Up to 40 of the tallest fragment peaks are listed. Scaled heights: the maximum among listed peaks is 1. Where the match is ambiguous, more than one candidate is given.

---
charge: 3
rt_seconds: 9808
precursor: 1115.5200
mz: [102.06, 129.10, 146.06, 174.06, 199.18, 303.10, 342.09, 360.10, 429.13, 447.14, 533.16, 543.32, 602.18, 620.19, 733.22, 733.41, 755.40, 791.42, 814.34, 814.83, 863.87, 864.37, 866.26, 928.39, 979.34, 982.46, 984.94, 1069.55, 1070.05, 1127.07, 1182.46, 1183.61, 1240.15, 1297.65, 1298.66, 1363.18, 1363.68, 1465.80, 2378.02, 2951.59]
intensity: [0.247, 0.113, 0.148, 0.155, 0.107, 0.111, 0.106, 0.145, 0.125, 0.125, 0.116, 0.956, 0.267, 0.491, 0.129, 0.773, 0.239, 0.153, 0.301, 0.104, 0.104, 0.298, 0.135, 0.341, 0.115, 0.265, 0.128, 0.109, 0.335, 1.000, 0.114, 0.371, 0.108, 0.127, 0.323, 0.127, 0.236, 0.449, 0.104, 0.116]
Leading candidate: [+42.0106]-MEDDSMDLIDSDELLDPEDLKKPDPASLR
Confidence in the match: 90%
PTMs: acetylation on the N-terminus | Explained intensity: 69% | From protein: Anamorsin (CIAPIN1, Q6FI81) | Protein positions: 205-233 | Stretches of unproven order: S11-D16, P17-K22, P23-D24, P25-R29
Assigned peaks:
| m/z | ion |
|---|---|
| 102.06 | imm(E) |
| 146.06 | a1 |
| 174.06 | b1 |
| 303.10 | b2 |
| 342.09 | int(EDD-H2O) |
| 360.10 | int(EDD) |
| 447.14 | int(EDDS) |
| 533.16 | b4 |
| 543.32 | y5 |
| 602.18 | b5-H2O |
| 620.19 | b5 |
| 733.22 | b6-H2O |
| 733.41 | y13 2+ |
| 755.40 | y7 |
| 866.26 | b7 |
| 979.34 | b8 |
| 1069.55 | y19 2+ |
| 1127.07 | y20 2+ |
| 1183.61 | y21 2+ |
| 1240.15 | y22 2+ |
| 1297.65 | y23 2+ |
| 1363.18 | y24 2+ |
| 1363.68 | y24 2+ iso1 |
| 1465.80 | y13 |

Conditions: Organism(s): Homo sapiens. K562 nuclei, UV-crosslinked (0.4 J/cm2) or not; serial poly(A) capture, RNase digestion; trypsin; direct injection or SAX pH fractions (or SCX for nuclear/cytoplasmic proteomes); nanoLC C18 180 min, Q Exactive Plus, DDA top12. Conditions of this sample: strain: K562; material: cytoplasmic fraction; extract: total protein; method: nanoLC-MS/MS Q Exactive Plus, data-dependent. Precursor fragmentation: HCD.